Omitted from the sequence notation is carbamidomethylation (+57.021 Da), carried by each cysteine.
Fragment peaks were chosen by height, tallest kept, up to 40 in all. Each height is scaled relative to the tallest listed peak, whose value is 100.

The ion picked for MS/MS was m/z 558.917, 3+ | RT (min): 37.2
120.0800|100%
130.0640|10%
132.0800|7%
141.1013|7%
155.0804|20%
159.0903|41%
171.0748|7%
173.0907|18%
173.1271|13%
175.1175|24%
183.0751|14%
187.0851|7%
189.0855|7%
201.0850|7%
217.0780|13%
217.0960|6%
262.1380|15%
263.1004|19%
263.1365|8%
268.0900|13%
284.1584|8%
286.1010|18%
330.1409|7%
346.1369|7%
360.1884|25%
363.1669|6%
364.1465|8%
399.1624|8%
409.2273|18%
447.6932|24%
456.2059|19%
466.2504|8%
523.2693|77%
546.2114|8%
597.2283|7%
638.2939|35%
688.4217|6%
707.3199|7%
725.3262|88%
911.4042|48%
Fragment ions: 175.12 (y1 +R), 409.23 (y3 +PH), 466.25 (y4 +G), 523.27 (y5 +G), 262.14 (y5 2+), 638.29 (y6 +D), 725.33 (y7 +S), 363.17 (y7 2+), 911.40 (y8 +W), 456.21 (y8 2+), 201.09 (b2 +EA), 707.32 (y7-H2O), 447.69 (y8-NH3 2+), 183.08 (b2-H2O), 330.14 (b3-H2O), 546.21 (b5-H2O), 173.09 (a2), 155.08 (internal GP), 171.07 (internal TS-H2O), 189.09 (internal TS), 217.08 (internal DT), 263.10 (internal FD), 346.14 (internal FDT-H2O), 364.15 (internal FDT), 120.08 (immonium F), 159.09 (immonium W)
Top hit: EAFDTSLWSDGGPHR
Est. probability: 0.99
PTMs: none | Formula: C73H103N21O25 | Calculated mass: 1673.7434 Da | Matched intensity: 82% | Source protein: Testis-expressed protein 13A (TEX13A, Q9BXU3) | Organism: Homo sapiens | Precursor neutral mass: 1673.729 Da | Residues whose order the peaks leave open: E1-A2, F3-L7, P13-H14

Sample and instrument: The biological source of the sample is Homo sapiens. Peptides were fragmented with HCD.